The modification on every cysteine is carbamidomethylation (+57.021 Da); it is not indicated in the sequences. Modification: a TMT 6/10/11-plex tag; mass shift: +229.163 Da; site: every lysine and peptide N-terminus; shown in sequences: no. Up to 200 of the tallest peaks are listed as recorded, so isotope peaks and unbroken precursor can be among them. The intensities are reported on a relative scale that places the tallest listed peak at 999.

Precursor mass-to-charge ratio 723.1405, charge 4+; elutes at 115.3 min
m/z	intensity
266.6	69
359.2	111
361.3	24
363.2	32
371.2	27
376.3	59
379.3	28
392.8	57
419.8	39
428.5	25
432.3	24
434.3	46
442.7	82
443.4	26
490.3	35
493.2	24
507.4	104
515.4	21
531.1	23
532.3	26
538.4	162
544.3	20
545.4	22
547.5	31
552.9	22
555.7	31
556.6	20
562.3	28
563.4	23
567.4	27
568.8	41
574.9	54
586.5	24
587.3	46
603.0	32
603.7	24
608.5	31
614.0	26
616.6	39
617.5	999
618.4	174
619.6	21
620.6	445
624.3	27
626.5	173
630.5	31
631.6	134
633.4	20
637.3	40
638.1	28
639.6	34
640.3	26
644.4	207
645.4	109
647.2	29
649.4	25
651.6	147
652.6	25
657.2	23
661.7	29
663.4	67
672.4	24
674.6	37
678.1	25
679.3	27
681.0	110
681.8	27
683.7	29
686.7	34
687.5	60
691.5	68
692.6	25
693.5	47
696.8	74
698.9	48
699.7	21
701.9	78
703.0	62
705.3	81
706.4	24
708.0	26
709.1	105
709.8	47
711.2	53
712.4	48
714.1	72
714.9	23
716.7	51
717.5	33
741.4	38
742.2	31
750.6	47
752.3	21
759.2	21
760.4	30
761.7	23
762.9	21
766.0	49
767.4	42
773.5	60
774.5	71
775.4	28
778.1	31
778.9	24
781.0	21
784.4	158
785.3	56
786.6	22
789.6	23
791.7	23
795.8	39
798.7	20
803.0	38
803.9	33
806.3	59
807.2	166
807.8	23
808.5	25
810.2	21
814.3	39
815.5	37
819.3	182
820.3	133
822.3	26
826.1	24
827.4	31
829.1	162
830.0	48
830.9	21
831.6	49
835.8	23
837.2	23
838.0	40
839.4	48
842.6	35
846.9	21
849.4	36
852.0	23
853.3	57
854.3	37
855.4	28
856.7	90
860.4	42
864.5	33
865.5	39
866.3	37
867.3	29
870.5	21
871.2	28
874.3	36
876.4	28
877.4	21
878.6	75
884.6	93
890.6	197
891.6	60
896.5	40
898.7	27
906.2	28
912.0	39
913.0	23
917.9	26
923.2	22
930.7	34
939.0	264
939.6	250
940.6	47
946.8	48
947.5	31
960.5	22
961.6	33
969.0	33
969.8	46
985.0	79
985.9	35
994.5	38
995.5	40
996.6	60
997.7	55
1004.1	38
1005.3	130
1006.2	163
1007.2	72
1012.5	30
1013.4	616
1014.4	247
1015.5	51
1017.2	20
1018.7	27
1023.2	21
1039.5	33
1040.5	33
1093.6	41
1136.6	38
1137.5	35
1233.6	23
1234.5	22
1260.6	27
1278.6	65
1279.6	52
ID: EPPPAYEPPAPAPLPPPSAPSLQPSR
P(correct): 90%
PTMs: only the fixed ones
Explained intensity: 27%
Protein: Secretory carrier-associated membrane protein 3 (SCAMP3, O14828)
Position in protein: 48-73
Taxon: Homo sapiens
Neutral mass: 2888.533 Da
Matched peaks:
* 784.4 = y7
* 1039.5 = y10 +PSA
* 617.5 = y12^2+ +PP
* 890.6 = y18^2+
* 939.0 = y19^2+ +P
* 884.6 = b6
* 442.7 = b6^2+
* 1013.4 = b7 +E
* 507.4 = b7^2+
* 1278.6 = b10 +PPA
* 829.1 = b14^2+
* 359.2 = y3 or b1
* 785.3 = y7 isotope
* 1014.4 = b7 isotope
* 1279.6 = b10 isotope

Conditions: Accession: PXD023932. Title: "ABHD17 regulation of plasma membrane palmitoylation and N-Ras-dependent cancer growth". The sample material stems from Homo sapiens. The sample: strain: OCI-AML3; material: cells. Digested with trypsin. Which fragmentation method? CID. Fragments were measured at unit resolution, so match them within 0.5 m/z.